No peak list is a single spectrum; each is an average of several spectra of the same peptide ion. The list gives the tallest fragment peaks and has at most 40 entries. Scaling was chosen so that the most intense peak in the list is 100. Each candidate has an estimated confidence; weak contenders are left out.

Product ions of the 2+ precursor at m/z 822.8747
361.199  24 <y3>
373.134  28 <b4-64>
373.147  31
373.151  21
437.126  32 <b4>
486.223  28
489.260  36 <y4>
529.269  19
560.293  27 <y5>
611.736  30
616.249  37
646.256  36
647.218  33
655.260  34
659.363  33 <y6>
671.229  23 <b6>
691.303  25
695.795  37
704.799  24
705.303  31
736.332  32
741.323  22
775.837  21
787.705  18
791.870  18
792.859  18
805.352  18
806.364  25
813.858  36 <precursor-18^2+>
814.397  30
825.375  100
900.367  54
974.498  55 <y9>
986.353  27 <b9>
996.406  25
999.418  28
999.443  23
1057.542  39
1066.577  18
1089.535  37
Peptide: SSDM(+15.99)SFSDIVAQDVK
How sure: probable
Close rivals: none
Mods: oxidation on M4; Monoisotopic mass: 1643.7349 Da; Bond coverage: 6 of 14; Order taken from the database: S1-M4, S5-F6, S7-I9, D13-K15

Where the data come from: Taxon: Zea mays. Ions fragmented via CID.